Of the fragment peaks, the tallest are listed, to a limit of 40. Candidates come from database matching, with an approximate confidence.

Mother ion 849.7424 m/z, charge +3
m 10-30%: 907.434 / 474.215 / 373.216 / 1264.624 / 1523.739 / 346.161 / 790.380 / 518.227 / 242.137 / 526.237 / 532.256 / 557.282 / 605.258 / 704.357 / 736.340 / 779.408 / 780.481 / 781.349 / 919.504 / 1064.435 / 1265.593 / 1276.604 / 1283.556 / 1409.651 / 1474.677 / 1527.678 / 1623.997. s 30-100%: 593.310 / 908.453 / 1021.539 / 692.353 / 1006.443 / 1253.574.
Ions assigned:
373.216	y3+
593.310	y5+
779.408	y7+
908.453	y8+
1021.539	y9+
1283.556	b13+
1523.739	y15+
Candidates:
1. YSIVSC(+57.02)GGTVSGDSGVIESVGYPTR [fairly confident]
Mods: carbamidomethylation on C6; Formula: C108H171N29O40S; Theoretical neutral mass: 2546.1959 Da; Error: +3.7 ppm; Intensity explained: 36%; From protein: Cubilin (Cubn, Q9JLB4); Taxon: Mus musculus; Neutral mass: 2546.205 Da

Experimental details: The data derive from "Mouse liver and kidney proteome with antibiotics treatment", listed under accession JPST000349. The origin of the sample is Mus musculus. Liver and kidney membrane fractions (crude and plasma membrane), digested and analysed on a TripleTOF 5600 in information-dependent acquisition mode. Proteins were cut into peptides with trypsin. Recorded on TripleTOF 5600.